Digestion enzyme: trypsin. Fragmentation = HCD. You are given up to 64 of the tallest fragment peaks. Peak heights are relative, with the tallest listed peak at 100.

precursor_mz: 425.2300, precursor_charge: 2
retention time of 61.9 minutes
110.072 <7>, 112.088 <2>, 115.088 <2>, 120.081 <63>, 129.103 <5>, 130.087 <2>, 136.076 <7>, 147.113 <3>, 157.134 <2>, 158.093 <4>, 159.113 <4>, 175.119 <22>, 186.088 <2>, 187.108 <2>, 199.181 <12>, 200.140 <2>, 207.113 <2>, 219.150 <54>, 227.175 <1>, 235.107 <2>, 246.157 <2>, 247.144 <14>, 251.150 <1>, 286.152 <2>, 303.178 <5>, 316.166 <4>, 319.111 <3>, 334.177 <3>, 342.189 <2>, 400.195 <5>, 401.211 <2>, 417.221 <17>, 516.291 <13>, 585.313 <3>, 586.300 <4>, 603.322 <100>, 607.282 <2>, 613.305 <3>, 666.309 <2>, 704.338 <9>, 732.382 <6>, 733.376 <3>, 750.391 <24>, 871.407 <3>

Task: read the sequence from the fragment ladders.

The precursor at m/z 425.2300, charge 2+, has a neutral mass of 848.445 Da.

Take water plus a proton (19.018) as the start and read the y series from the C-terminus:
y1 175.119: +156.101 = R
y2 246.157: +71.038 = A
y3 303.178: +57.021 = G
y4 417.221: +114.043 = N
y5 516.291: +99.070 = V
y6 603.322: +87.031 = S
y7 750.391: +147.069 = F
Delta mass, final y ion to intact peptide (MH+): 99.06 = V

b series, N-terminal residue first, counted from a proton (1.007):
b2 247.144: +246.137 = a mass that would fit F + V
b3 334.177: +87.033 = S

Record: peptide VFSVNGAR, matched; mass 848.450 Da, calculated.

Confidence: 90%
Ion assignments: 175.119 y1 | 246.157 y2 | 303.178 y3 | 417.221 y4 | 516.291 y5 | 603.322 y6 | 750.391 y7 | 247.144 b2 | 334.177 b3 | 158.093 y1-NH3 | 286.152 y3-NH3 | 400.195 y4-NH3 | 585.313 y6-H2O | 732.382 y7-H2O | 316.166 b3-H2O | 586.300 b6-H2O | 219.150 a2 | 159.113 SV-CO internal | 187.108 SV internal | 207.113 FS-CO internal | 235.107 FS internal | 112.088 R-NH3 immonium | 120.081 F immonium